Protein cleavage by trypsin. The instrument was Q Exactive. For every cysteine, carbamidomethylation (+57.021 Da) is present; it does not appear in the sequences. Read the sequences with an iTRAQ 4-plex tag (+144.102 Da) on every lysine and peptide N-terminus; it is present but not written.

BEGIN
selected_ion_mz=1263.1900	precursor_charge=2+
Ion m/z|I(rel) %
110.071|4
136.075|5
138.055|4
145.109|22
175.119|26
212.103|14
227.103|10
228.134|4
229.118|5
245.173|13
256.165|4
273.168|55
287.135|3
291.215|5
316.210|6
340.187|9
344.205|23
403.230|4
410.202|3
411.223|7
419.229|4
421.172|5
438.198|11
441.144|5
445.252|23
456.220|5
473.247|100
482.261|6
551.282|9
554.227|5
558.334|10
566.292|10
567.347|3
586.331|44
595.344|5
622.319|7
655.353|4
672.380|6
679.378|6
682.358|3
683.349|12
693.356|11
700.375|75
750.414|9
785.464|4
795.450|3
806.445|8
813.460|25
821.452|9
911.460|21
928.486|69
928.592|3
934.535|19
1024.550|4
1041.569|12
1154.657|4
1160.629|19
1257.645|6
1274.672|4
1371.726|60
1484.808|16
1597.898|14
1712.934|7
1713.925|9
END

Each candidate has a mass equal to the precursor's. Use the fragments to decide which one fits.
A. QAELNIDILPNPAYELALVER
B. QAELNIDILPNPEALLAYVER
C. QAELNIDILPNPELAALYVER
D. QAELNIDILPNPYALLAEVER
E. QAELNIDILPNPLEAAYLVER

C fits best. b and y ions matched in the spectrum: 17 for A, 20 for B, 22 for C, 17 for D and 20 for E.

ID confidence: secure
Annotation: 136.08: immonium Y; 145.11: intact tag; 175.12: y1; 212.10: internal PN; 227.10: internal PE; 228.13: internal LN; 229.12: internal ID; 245.17: a1; 256.17: internal LAA; 273.17: b1; 287.14: y2-17; 316.21: a2; 340.19: internal PEL; 344.21: b2; 403.23: y3; 411.22: internal PELA; 419.23: internal AALY; 438.20: internal PNPE; 445.25: a3; 456.22: b3-17; 473.25: b3; 482.26: internal PELAA; 551.28: internal PNPEL; 558.33: a4; 566.29: y4; 586.33: b4; 595.34: internal PELAAL; 622.32: internal PNPELA; 672.38: a5; 679.38: y5; 682.36: b5-18; 683.35: b5-17; 700.38: b5; 750.41: y6; 785.46: a6; 795.45: b6-18; 813.46: b6; 821.45: y7; 911.46: b7-17; 928.49: b7; 934.54: y8; 1024.55: b8-17; 1041.57: b8; 1154.66: b9; 1160.63: y10; 1257.65: y11-17; 1274.67: y11; 1371.73: y12; 1484.81: y13; 1597.90: y14; 1712.93: y15; 1713.93: y15 iso1